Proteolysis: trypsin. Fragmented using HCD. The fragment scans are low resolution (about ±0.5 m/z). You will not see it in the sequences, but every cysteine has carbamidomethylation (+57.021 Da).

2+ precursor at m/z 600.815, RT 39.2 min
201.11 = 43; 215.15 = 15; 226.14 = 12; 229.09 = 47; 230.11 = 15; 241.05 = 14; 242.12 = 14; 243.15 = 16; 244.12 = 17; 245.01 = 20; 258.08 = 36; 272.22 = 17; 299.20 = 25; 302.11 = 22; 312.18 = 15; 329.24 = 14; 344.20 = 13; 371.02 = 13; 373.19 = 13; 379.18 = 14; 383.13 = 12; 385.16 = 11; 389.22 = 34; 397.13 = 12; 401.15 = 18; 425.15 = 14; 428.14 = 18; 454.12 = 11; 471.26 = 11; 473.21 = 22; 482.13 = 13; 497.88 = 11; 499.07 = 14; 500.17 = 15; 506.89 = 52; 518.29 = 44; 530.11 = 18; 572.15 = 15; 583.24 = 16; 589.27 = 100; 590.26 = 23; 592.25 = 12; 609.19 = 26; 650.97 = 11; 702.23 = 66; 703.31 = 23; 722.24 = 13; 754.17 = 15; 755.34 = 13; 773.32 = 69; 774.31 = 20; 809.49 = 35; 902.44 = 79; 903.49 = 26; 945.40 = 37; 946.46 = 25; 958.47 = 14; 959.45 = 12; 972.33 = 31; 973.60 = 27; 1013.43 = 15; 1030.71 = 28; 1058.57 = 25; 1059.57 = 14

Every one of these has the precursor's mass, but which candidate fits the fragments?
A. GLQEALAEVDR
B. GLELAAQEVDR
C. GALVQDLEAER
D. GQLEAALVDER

A: GLQEALAEVDR. A count of matched b and y ions gives 11 for A, 4 for B, 3 for C and 8 for D.

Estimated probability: 0.99
Peak assignments: 299.20 = b3+, 389.22 = y3+, 428.14 = b4+, 471.26 = a5+, 518.29 = y4+, 589.27 = y5+, 590.26 = y5+ isotope, 702.23 = y6+, 703.31 = y6+ isotope, 773.32 = y7+, 774.31 = y7+ isotope, 902.44 = y8+, 903.49 = y8+ isotope